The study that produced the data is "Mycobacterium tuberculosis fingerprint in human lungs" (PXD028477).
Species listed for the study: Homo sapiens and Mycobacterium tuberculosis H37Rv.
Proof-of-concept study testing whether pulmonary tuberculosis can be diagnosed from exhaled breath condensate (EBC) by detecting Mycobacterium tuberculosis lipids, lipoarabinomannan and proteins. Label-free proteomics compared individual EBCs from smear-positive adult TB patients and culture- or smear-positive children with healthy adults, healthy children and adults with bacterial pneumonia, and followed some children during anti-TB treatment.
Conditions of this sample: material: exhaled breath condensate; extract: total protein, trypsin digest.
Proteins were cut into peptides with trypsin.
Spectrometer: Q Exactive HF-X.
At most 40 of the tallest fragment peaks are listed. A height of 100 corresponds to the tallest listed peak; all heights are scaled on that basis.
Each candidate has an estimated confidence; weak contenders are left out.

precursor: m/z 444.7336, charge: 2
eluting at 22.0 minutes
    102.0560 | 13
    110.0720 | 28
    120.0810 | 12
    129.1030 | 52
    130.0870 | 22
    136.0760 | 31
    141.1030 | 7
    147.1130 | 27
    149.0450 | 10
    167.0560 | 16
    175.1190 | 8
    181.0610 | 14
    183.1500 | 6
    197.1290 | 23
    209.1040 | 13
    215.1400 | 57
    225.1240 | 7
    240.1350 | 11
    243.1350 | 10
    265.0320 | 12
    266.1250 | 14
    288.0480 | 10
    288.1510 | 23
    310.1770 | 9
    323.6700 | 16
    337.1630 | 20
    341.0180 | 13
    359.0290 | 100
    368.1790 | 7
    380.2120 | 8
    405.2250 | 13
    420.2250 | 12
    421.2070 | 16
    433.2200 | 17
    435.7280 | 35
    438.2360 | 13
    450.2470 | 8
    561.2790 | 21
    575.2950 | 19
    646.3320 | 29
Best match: ELAHQYK [99%]
Formula: C40H61N11O12; Mass error: +2.8 ppm; Bond coverage: 6 of 6; Taxon: Homo sapiens; Precursor neutral mass: 887.453 Da; Cleavage: one end was not made by the enzyme; Residues whose order the peaks leave open: none
Matched peaks: a1 (102.0560) | imm H (110.0720) | y1-18 (129.1030) | y1-17 (130.0870) | imm Y (136.0760) | y1 (147.1130) | internal AH (209.1040) | a2 (215.1400) | b2-18 (225.1240) | b2 (243.1350) | internal HQ (266.1250) | y4^2+ (288.1510) | y2 (310.1770) | y5^2+ (323.6700) | internal AHQ (337.1630) | y6^2+ (380.2120) | y3-18 (420.2250) | y3-17 (421.2070) | b4-18 (433.2200) | p-18^2+ (435.7280) | y3 (438.2360) | internal LAHQ (450.2470) | b5-18 (561.2790) | y4 (575.2950) | y5 (646.3320)